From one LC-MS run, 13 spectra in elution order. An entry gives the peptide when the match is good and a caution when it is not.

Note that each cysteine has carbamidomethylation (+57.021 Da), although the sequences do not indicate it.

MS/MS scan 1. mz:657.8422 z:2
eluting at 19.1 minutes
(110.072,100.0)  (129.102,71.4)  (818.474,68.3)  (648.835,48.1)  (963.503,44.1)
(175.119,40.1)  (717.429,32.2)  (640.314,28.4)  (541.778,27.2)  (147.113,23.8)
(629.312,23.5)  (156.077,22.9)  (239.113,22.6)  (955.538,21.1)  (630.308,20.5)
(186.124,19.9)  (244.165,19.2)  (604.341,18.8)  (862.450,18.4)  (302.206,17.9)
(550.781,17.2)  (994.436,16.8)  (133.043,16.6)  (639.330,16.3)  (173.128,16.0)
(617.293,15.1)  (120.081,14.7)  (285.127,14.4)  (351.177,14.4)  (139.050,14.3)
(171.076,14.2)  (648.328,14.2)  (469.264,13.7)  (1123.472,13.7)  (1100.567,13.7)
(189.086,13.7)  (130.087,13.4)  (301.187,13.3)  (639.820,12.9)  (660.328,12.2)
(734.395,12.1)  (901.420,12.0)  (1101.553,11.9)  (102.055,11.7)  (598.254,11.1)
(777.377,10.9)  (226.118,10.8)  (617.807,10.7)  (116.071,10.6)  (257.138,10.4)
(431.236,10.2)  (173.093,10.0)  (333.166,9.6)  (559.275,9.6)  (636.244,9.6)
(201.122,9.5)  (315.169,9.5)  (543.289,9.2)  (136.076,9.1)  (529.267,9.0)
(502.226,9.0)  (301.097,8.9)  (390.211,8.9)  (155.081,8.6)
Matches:
#1 SGNTHTLTISGAR, probability 99%
Mods: none | Molecular formula: C53H91N19O20 | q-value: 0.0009
Peak annotations: 110.072 -> imm H; 818.474 -> y8; 648.835 -> precursor-H2O^2; 175.119 -> y1; 717.429 -> y7; 955.538 -> y9; 604.341 -> y6; 469.264 -> y9-H2O^2; 598.254 -> b6; 390.211 -> y4

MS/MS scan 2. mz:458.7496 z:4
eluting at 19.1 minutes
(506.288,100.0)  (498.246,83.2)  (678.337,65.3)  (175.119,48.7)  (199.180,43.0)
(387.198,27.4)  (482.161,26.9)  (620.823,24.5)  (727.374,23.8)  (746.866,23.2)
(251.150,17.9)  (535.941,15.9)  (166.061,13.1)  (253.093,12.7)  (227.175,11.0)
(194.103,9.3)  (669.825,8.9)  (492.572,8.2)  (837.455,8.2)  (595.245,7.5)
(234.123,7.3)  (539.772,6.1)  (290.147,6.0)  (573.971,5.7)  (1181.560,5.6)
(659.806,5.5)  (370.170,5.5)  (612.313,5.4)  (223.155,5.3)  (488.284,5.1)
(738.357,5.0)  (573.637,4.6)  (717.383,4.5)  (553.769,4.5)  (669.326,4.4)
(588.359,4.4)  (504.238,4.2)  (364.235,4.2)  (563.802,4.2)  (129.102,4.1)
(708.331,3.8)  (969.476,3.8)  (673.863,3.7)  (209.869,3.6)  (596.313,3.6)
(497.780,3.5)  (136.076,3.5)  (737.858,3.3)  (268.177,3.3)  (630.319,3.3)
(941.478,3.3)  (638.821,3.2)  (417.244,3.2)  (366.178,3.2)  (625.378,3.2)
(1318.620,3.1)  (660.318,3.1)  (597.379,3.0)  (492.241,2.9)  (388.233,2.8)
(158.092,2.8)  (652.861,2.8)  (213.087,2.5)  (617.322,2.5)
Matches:
#1 LLIHDNDKRPSGVPDR, probability 75%
Peak annotations: 506.288 -> y9^2; 498.246 -> y13^3; 678.337 -> y12^2; 175.119 -> y1; 199.180 -> a2; 387.198 -> y3; 482.161 -> internal HDND; 620.823 -> y11^2; 727.374 -> y7; 746.866 -> y13^2; 251.150 -> internal IH; 535.941 -> y14^3; 253.093 -> internal HD; 227.175 -> b2; 194.103 -> y3^2; 669.825 -> y12-NH3^2; 290.147 -> y2; 573.971 -> y15^3 13C; 370.170 -> y3-NH3; 612.313 -> y6-H2O; 223.155 -> internal IH-CO; 738.357 -> y13-NH3^2; 573.637 -> y15^3; 669.326 -> y12-H2O^2; 364.235 -> internal LIH; 563.802 -> y10^2; 673.863 -> b12^2; 497.780 -> y9-NH3^2; 737.858 -> y13-H2O^2; 630.319 -> y6; 366.178 -> internal IHD; 158.092 -> y1-NH3; 213.087 -> internal PD

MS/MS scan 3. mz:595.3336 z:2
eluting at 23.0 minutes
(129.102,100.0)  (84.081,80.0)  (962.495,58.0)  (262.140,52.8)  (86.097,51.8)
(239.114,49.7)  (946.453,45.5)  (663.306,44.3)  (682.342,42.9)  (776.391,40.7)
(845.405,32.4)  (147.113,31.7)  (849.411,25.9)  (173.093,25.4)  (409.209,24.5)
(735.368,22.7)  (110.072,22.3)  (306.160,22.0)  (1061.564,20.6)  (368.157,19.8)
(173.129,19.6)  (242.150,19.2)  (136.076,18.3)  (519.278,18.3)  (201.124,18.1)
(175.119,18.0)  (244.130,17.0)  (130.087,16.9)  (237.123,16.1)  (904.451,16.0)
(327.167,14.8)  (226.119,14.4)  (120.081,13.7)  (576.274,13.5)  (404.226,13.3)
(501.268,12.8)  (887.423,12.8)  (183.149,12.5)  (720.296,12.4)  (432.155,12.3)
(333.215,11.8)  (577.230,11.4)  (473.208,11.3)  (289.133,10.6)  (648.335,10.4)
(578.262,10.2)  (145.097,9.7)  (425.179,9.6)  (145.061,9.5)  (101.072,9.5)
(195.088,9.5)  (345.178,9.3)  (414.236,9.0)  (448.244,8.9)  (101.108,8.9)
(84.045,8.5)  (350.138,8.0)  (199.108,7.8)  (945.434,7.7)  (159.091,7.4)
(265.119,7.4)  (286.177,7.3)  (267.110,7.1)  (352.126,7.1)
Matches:
#1 KVLNSFSD[Dehydrated]GLK, probability 70%
#2 KVLNSFS[Dehydrated]DGLK, probability 10%
Too few site-determining ions to place the modification firmly.
Peak annotations, taking the likeliest candidate: 129.102 -> y1-H2O; 84.081 -> imm K-NH3; 962.495 -> y9; 86.097 -> imm L/I; 147.113 -> y1; 849.411 -> y8; 735.368 -> y7; 1061.564 -> y10; 130.087 -> y1-NH3; 120.081 -> imm F; 501.268 -> y5; 648.335 -> y6; 414.236 -> y4; 101.108 -> a1

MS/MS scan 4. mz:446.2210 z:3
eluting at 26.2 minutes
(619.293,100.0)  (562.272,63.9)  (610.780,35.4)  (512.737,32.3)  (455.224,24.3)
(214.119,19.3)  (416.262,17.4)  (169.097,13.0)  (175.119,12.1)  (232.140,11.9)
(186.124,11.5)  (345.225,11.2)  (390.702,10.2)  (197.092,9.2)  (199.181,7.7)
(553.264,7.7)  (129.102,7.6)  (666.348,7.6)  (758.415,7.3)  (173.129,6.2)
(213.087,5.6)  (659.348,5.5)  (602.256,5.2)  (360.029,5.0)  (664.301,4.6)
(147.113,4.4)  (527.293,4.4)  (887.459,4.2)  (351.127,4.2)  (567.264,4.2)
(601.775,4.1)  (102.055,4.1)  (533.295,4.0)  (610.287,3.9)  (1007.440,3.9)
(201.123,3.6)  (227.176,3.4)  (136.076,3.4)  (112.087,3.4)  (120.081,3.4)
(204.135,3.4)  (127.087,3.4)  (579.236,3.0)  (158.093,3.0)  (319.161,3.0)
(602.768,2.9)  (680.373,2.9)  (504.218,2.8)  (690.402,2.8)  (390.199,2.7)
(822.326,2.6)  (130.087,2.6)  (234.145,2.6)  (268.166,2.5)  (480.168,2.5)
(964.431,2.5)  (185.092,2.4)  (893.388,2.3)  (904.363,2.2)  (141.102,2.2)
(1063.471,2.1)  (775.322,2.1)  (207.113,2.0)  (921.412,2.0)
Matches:
#1 VNVDEVGGEALGR with a sodium ion in place of a proton (+21.982 Da) (unlocalised), probability 90%
Peak annotations: 619.293 -> y12^2; 562.272 -> y11^2; 610.780 -> y12-NH3^2; 512.737 -> y10^2; 214.119 -> b2; 416.262 -> y4; 175.119 -> y1; 232.140 -> y2; 186.124 -> a2; 345.225 -> y3; 197.092 -> b2-NH3; 553.264 -> y11-H2O^2; 758.415 -> y8; 659.348 -> y7; 527.293 -> y5-H2O; 887.459 -> y9; 351.127 -> internal NVD[Cation:Na]; 102.055 -> imm E; 610.287 -> y12-H2O^2; 1007.440 -> y10-NH3; 112.087 -> imm R-NH3; 579.236 -> b5; 158.093 -> y1-NH3; 480.168 -> internal NVD[Cation:Na]E; 904.363 -> b9-NH3; 775.322 -> b8-NH3

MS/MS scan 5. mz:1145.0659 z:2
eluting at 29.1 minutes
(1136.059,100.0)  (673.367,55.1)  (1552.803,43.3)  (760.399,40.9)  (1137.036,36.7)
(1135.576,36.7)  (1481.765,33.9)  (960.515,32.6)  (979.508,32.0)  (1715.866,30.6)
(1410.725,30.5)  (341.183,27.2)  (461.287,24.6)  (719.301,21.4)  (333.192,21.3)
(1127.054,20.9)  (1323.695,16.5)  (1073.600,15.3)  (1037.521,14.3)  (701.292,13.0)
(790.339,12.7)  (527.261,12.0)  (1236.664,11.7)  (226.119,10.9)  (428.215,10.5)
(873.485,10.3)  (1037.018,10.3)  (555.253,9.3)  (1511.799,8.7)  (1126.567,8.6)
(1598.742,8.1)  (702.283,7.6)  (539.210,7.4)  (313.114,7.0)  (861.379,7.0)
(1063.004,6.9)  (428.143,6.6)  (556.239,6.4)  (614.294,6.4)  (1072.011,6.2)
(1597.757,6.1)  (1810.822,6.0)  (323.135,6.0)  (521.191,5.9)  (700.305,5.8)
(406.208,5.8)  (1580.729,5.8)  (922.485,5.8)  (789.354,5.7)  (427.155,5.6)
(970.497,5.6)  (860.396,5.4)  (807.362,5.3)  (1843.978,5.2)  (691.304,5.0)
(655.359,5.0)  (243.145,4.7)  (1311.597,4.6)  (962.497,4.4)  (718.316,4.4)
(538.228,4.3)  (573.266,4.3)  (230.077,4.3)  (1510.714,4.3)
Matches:
#1 QSN[Deamidated]NKYAASSYLSLSPDKWK at M+1, probability 85%
Mods: deamidation on N3 | Molecular formula: C102H154N26O34
Peak annotations: 1136.059 -> precursor-NH3^2; 673.367 -> y5; 1552.803 -> y14; 760.399 -> y6; 1481.765 -> y13; 960.515 -> y8; 979.508 -> y17^2; 1715.866 -> y15; 1410.725 -> y12; 341.183 -> internal PDK; 461.287 -> y3; 719.301 -> b6-NH3; 333.192 -> y2; 1323.695 -> y11; 1073.600 -> y9; 1037.521 -> y18^2 13C; 790.339 -> b7-NH3; 527.261 -> internal PDKW; 1236.664 -> y10; 428.215 -> internal SPDK; 873.485 -> y7; 1037.018 -> y18^2; 555.253 -> b5-H2O; 1598.742 -> b15-NH3; 313.114 -> b3-H2O; 861.379 -> b8-NH3; 1063.004 -> b19-NH3^2; 428.143 -> b4-NH3; 556.239 -> b5-NH3; 1597.757 -> b15-H2O; 1810.822 -> b17-NH3; 406.208 -> internal NKY; 922.485 -> y16^2; 789.354 -> b7-H2O; 427.155 -> b4-H2O; 970.497 -> y17-H2O^2; 860.396 -> b8-H2O; 807.362 -> b7; 655.359 -> y5-H2O; 243.145 -> internal NK; 1311.597 -> b12-NH3; 718.316 -> b6-H2O; 573.266 -> b5; 230.077 -> internal N[Deamidated]N; 1510.714 -> b14-H2O

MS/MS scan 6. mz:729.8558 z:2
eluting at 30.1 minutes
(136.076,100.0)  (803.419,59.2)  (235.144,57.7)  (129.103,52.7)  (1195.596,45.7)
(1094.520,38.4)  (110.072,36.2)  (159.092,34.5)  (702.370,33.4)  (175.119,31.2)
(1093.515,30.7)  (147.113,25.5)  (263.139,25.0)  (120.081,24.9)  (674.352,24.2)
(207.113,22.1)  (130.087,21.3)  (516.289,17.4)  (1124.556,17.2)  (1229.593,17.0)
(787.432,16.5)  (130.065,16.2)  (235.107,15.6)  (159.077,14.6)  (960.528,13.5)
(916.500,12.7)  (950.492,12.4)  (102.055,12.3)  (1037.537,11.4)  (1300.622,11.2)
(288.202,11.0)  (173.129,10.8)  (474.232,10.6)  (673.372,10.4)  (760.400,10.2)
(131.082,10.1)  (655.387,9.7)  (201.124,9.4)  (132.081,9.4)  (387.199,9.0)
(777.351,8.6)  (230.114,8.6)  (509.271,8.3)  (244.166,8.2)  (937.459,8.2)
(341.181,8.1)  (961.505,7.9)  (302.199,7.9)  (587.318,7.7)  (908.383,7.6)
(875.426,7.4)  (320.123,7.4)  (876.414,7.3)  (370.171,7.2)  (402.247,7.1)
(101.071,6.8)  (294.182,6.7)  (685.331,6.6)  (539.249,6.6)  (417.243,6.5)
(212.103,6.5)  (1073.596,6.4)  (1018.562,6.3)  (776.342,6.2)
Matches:
#1 ASADD[Dehydrated]TLTWNNLR, probability 35%
#2 ASAD[Dehydrated]DTLTWNNLR, probability 35%
#3 ASADDT[Dehydrated]LTWNNLR, probability 20%
Too few site-determining ions to place the modification firmly.
Peak annotations, taking the likeliest candidate: 803.419 -> y6; 159.092 -> imm W; 702.370 -> y5; 175.119 -> y1; 516.289 -> y4; 1229.593 -> y10; 159.077 -> b2; 916.500 -> y7; 1300.622 -> y11; 288.202 -> y2; 131.082 -> a2; 230.114 -> b3; 402.247 -> y3; 212.103 -> b3-H2O

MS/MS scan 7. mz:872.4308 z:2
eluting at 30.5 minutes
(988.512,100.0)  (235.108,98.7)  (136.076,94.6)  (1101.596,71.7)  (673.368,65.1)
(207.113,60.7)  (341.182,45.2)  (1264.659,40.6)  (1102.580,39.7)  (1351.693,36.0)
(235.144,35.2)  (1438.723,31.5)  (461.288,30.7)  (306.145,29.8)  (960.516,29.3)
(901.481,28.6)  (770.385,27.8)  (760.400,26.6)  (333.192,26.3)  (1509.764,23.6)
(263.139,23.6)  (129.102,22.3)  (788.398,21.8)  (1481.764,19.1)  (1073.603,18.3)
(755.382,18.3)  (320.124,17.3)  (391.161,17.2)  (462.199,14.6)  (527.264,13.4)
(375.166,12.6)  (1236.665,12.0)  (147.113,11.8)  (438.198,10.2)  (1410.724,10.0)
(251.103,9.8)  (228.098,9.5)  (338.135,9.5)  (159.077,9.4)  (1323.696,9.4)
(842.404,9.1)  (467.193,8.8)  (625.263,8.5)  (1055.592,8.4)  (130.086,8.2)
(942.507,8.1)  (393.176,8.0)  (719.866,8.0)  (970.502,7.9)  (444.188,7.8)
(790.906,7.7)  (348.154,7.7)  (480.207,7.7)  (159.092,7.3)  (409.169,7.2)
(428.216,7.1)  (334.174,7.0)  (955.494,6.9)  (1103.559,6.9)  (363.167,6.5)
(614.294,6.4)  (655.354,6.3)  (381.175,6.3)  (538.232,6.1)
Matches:
#1 YAASSYLSLS[Formyl]PDKWK, probability 90%
Mods: formylation on S10 | Molecular formula: C81H118N18O25 | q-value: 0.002
Peak annotations: 988.512 -> y8; 235.108 -> b2; 136.076 -> imm Y; 1101.596 -> y9; 673.368 -> y5; 207.113 -> a2; 341.182 -> internal PDK; 1264.659 -> y10; 1351.693 -> y11; 1438.723 -> y12; 461.288 -> y3; 306.145 -> b3; 901.481 -> y7; 770.385 -> y6-H2O; 333.192 -> y2; 1509.764 -> y13; 129.102 -> y1-H2O; 788.398 -> y6; 755.382 -> y13^2; 320.124 -> internal SSY-H2O; 462.199 -> b5-H2O; 527.264 -> internal PDKW; 375.166 -> b4-H2O; 147.113 -> y1; 251.103 -> internal SY; 338.135 -> internal SSY; 159.077 -> internal AS; 625.263 -> b6-H2O; 130.086 -> y1-NH3; 393.176 -> b4; 719.866 -> y12^2; 970.502 -> y8-H2O; 790.906 -> y14^2; 480.207 -> b5; 159.092 -> imm W; 655.354 -> y5-H2O

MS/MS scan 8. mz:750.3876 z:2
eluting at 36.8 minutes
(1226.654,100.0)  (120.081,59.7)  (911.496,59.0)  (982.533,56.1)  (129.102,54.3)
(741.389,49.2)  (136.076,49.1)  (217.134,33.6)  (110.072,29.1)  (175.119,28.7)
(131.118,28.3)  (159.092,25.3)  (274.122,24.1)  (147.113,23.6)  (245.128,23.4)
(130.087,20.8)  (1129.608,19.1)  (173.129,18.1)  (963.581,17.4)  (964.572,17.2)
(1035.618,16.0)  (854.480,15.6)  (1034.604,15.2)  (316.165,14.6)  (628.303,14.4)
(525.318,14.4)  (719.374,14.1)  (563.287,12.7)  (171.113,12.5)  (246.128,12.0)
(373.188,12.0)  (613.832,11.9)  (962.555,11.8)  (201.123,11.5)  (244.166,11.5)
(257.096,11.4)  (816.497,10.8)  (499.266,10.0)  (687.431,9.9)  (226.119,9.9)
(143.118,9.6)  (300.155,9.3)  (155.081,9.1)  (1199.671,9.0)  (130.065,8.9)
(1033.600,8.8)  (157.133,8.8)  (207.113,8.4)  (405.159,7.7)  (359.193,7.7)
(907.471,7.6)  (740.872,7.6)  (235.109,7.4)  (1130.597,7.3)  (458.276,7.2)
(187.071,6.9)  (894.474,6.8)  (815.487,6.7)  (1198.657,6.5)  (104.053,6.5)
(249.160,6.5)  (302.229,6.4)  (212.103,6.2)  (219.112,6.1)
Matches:
#1 ICPFAGILEN[Ammonia-loss]GAVR, probability 70%
Peak annotations: 1226.654 -> y12; 120.081 -> imm F; 911.496 -> y9; 982.533 -> y10; 741.389 -> y7; 175.119 -> y1; 274.122 -> b2; 1129.608 -> y11; 854.480 -> y8; 316.165 -> internal PFA; 628.303 -> y6; 246.128 -> a2; 373.188 -> internal PFAG; 613.832 -> y12^2; 499.266 -> y5; 405.159 -> internal CPF; 894.474 -> y9-NH3

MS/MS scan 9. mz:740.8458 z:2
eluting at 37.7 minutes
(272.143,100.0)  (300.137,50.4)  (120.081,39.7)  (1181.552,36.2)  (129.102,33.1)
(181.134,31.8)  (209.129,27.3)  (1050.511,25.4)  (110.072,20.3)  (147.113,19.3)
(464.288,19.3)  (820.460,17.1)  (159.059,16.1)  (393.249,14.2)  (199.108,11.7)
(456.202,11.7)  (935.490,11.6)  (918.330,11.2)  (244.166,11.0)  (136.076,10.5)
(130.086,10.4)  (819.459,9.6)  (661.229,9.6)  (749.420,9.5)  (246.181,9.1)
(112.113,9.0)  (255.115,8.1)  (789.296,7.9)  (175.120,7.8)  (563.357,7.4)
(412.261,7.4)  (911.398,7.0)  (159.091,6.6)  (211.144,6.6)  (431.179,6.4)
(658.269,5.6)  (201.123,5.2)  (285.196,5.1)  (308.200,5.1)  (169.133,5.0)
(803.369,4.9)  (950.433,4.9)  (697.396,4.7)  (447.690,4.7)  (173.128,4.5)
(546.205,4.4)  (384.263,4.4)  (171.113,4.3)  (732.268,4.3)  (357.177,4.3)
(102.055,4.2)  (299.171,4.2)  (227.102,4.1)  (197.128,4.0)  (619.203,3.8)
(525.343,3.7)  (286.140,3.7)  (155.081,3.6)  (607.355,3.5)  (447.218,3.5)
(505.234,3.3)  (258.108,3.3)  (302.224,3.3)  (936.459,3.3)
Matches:
#1 [Delta:H(2)C(2)]-CLMDDAGEVAFVK, probability 85%
Mods: an acetaldehyde adduct on the N-terminus | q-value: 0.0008
Peak annotations: 272.143 -> a2; 300.137 -> b2; 120.081 -> imm F; 1181.552 -> y11; 129.102 -> y1-H2O; 1050.511 -> y10; 147.113 -> y1; 464.288 -> y4; 820.460 -> y8; 159.059 -> a1; 393.249 -> y3; 935.490 -> y9; 918.330 -> b8; 130.086 -> y1-NH3; 661.229 -> b5; 749.420 -> y7; 246.181 -> y2; 789.296 -> b7; 563.357 -> y5; 431.179 -> b3; 546.205 -> b4; 171.113 -> internal VA; 732.268 -> b6; 357.177 -> internal AGEV; 102.055 -> imm E; 286.140 -> internal GEV; 258.108 -> internal AGE

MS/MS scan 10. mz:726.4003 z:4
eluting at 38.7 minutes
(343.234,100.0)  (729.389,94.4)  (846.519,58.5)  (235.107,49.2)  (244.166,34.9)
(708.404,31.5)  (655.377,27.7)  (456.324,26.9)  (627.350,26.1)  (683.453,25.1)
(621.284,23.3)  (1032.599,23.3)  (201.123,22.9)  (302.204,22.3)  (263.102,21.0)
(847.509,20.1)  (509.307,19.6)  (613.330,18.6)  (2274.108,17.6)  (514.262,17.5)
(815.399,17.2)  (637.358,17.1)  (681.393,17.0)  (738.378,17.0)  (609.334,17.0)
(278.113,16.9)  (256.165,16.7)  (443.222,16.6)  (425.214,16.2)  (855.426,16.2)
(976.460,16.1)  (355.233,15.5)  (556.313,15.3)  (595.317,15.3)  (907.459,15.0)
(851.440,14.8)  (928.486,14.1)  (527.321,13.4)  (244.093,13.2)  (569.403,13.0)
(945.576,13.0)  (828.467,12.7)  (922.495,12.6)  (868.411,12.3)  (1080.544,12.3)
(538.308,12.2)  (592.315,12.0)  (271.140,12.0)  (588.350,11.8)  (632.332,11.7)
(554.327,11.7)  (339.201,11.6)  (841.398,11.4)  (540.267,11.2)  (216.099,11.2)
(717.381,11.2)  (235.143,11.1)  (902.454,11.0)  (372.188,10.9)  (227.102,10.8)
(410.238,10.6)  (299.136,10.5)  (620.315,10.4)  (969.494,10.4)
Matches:
#1 AVDQSVLLM[Oxidation]KPEAELSAASVYNLLPVK at M+1, probability 75%
#2 AVDQSVLLMKP[Oxidation]EAELSAASVYNLLPVK at M+1, probability 15%
Too few site-determining ions to place the modification firmly.
Peak annotations, taking the likeliest candidate: 343.234 -> y3; 846.519 -> y7; 456.324 -> y4; 683.453 -> y6; 1032.599 -> y9; 855.426 -> b16-H2O^2; 569.403 -> y5; 945.576 -> y8; 540.267 -> internal PEAEL

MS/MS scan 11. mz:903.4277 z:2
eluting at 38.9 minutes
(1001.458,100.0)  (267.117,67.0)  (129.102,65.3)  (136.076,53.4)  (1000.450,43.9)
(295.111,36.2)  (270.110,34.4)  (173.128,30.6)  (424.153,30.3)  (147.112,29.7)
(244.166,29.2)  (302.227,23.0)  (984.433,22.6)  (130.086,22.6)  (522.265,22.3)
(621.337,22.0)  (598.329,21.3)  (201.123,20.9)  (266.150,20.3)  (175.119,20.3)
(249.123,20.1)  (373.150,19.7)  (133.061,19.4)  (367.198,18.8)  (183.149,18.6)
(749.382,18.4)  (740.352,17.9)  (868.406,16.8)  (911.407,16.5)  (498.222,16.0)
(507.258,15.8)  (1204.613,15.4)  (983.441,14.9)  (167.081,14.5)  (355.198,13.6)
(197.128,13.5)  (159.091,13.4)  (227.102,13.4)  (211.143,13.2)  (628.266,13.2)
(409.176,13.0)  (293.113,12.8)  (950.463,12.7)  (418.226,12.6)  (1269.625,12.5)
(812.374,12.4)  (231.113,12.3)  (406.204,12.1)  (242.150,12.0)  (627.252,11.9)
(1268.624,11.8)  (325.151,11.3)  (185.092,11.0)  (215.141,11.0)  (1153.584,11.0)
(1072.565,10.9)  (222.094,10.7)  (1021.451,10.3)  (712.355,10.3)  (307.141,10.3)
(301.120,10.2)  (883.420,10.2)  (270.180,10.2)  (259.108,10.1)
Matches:
#1 MYEIDQYIQVLM[Oxidation]DK at M+1, probability 99%
Mods: oxidation on M12 | Molecular formula: C80H125N17O26S2 | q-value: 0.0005
Peak annotations: 267.117 -> a2; 129.102 -> y1-H2O; 136.076 -> imm Y; 295.111 -> b2; 424.153 -> b3; 147.112 -> y1; 130.086 -> y1-NH3; 522.265 -> y4; 621.337 -> y5; 749.382 -> y6; 1204.613 -> y10-CH4SO; 409.176 -> y3; 1269.625 -> y10 13C; 1268.624 -> y10; 1153.584 -> y9

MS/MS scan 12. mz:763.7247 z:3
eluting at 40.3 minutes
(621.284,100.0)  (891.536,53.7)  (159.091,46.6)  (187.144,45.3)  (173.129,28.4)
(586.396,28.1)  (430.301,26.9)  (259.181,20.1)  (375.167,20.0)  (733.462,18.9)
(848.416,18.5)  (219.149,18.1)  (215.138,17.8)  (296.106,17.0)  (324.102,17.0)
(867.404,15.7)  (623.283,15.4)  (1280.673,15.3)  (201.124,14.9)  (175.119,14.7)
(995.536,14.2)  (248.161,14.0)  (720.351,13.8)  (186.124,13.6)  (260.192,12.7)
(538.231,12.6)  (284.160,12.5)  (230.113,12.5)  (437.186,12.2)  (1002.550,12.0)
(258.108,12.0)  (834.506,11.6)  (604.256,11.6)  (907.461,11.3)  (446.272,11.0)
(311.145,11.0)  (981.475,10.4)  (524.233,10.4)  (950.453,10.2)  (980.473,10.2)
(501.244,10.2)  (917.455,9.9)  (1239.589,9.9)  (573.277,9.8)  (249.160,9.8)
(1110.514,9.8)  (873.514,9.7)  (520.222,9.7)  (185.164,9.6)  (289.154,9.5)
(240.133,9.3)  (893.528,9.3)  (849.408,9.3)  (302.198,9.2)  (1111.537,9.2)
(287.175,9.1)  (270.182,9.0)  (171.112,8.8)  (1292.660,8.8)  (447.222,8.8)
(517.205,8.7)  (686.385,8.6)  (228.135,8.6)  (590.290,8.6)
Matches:
#1 TLCYITGWGDTQGTFGVGLLK at M+2, probability 99%
Mods: only the fixed ones | Molecular formula: C104H159N25O31S | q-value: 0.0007
Peak annotations: 891.536 -> y9; 159.091 -> imm W; 187.144 -> y3^2; 586.396 -> y6; 430.301 -> y4; 375.167 -> b3; 733.462 -> y7; 215.138 -> b2; 260.192 -> y2; 538.231 -> b4; 437.186 -> internal LCY; 1002.550 -> y10-NH3; 834.506 -> y8; 446.272 -> y9^2; 873.514 -> y9-H2O; 520.222 -> b4-H2O; 270.182 -> internal VGL; 1292.660 -> y13

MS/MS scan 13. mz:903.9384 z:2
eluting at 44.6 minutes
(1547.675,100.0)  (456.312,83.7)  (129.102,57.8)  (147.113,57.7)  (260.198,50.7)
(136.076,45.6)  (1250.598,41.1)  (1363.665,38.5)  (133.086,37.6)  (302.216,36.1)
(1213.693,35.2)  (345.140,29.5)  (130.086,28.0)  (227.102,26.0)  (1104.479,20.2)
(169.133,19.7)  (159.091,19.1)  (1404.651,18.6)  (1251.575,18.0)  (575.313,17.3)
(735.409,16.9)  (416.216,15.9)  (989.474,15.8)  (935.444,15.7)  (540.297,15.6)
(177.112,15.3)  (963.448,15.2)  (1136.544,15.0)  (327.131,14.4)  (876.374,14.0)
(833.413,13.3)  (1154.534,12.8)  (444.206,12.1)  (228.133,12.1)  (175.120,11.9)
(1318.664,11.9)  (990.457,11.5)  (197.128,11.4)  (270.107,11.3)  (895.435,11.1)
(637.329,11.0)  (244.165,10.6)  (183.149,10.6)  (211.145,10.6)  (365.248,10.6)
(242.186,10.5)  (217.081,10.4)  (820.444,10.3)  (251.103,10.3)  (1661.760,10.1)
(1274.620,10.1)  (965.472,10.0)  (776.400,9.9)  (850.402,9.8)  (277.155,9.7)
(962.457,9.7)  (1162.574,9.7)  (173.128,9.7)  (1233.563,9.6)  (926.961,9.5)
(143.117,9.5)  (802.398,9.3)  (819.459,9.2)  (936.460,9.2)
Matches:
#1 AGTDVINFLSNFMDLK and a sodium ion in place of a proton (+21.982 Da), position not fixed by the fragments, probability 90%
Peak annotations: 1547.675 -> b14; 129.102 -> y1-H2O; 147.113 -> y1; 260.198 -> y2; 1250.598 -> y10; 1363.665 -> y11; 345.140 -> b4; 130.086 -> y1-NH3; 416.216 -> a5; 989.474 -> y8; 1136.544 -> y9; 327.131 -> b4-H2O; 876.374 -> y7; 444.206 -> b5; 895.435 -> precursor-NH3^2; 242.186 -> y2-H2O; 1661.760 -> y14-NH3; 1233.563 -> y10-NH3

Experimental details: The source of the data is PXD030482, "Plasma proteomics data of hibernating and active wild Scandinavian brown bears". The sample was taken from Ursus arctos arctos. EDTA plasma denatured with deoxycholate, reduced, alkylated, 50K MWCO filtration, permeate trypsin digested, StageTip desalted; nanoLC (C18, 60 min gradient) Q Exactive HF, data-dependent top-20 HCD, positive mode. The sample: material: blood plasma (EDTA); extract: 50K MWCO filter permeate. The peptides result from digestion with trypsin. Setup: Q Exactive HF, HCD.